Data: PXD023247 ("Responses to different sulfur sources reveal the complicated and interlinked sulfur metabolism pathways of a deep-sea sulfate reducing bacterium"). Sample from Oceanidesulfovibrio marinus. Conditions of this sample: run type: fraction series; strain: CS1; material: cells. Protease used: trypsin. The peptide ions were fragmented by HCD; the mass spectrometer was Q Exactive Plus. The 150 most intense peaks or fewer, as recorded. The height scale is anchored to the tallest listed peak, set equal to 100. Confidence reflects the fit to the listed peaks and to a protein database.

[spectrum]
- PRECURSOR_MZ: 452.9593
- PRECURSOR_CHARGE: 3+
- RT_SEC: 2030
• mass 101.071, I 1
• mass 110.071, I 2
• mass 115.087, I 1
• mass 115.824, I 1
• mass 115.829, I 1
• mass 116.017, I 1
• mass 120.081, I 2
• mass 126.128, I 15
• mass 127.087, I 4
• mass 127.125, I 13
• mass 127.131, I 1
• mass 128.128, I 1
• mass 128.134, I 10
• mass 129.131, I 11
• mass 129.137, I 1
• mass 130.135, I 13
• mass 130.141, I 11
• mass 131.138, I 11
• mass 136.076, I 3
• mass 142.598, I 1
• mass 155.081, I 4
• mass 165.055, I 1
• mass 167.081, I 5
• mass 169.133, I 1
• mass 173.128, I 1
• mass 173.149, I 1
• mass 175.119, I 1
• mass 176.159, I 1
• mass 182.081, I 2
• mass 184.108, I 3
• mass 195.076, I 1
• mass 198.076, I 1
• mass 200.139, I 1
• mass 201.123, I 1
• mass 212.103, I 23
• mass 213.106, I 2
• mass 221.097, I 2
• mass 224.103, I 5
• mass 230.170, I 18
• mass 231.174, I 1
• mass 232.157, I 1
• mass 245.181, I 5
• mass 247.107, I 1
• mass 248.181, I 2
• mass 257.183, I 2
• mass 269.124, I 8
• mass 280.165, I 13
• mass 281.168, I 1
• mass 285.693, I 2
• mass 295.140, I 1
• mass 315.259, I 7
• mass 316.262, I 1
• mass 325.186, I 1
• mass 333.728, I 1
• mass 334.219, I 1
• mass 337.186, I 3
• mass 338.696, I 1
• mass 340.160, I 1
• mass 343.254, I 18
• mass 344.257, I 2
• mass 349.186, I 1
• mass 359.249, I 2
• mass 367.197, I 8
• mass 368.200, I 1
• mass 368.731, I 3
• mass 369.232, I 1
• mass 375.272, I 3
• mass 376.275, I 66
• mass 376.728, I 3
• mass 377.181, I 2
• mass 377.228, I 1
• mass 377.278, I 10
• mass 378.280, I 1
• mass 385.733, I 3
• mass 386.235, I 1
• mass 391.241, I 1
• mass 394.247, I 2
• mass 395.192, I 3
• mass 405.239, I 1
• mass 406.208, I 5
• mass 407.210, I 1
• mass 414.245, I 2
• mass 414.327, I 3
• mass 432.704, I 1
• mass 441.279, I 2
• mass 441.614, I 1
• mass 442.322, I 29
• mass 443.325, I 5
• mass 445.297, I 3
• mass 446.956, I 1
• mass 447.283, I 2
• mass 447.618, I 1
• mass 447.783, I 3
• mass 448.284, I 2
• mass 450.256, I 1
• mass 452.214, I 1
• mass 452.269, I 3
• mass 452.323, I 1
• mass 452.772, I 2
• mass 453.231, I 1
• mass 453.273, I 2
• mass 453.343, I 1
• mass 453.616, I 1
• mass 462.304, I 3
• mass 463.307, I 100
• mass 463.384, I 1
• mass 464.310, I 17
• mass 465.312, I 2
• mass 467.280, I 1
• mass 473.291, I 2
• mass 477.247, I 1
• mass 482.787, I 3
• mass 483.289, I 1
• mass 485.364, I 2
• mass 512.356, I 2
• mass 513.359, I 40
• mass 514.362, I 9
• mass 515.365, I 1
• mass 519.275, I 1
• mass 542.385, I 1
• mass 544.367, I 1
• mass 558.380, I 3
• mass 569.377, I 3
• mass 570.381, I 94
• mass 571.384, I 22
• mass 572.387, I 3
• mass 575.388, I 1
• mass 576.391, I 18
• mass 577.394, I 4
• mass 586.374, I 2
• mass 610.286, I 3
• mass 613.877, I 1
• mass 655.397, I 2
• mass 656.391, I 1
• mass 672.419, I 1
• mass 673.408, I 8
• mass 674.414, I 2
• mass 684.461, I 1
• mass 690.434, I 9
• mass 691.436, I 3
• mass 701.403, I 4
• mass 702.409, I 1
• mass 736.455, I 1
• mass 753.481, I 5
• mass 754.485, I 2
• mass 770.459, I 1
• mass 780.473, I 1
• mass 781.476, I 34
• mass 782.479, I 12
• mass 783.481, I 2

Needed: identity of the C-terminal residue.
That is lysine (K).

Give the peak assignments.
y1 at 376.275; y2 at 463.307; y2++ at 232.157; y3 at 576.391; y4 at 690.434; y5++ at 394.247; b1 at 343.254; b2 at 442.322; b3 at 513.359; b4 at 570.381; b6 at 781.476; y1-NH3 at 359.249; y2-H2O at 445.297; y3-H2O at 558.380; y4-H2O at 672.419; y4-NH3 at 673.408; y5-NH3 at 770.459; y5-NH3++ at 385.733; y6-NH3++ at 414.245; a1 at 315.259; a2 at 414.327; a3 at 485.364; a4 at 542.385; a6 at 753.481; precursor-H2O+++ at 446.956; precursor-NH3+++ at 447.283; int GP-CO at 127.087; int GP at 155.081; int LS-CO at 173.128; int PN-CO at 184.108; int LS at 201.123; int PN at 212.103; int GPN at 269.124; int PNL at 325.186; int AGPN at 340.160; cleaved tag at 230.170; reporter at 126.128; reporter at 127.125; reporter at 127.131; reporter at 128.128; reporter at 128.134; reporter at 129.131; reporter at 129.137; reporter at 130.135; reporter at 130.141; reporter at 131.138; int PN M+1 at 213.106; cleaved tag M+1 at 231.174; a1 M+1 at 316.262; b1 M+1 at 344.257; y5-NH3++ M+1 at 386.235; b2 M+1 at 443.325; precursor-NH3+++ M+1 at 447.618; y2 M+1 at 464.310; y2 M+2 at 465.312; b3 M+1 at 514.362; b3 M+2 at 515.365; b4 M+1 at 571.384; b4 M+2 at 572.387; y3 M+1 at 577.394; y4-NH3 M+1 at 674.414; y4 M+1 at 691.436; a6 M+1 at 754.485; b6 M+1 at 782.479; b6 M+2 at 783.481

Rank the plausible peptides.
[+229.1629]-IVAGPNLSK[+229.1629], 99%

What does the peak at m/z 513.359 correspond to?
The peak at m/z 513.359 comes from b3, that is, the first 3 residues (IVA), charge 1+.

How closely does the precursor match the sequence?
By calculation the m/z is 452.9587, which means an error of +1.4 ppm.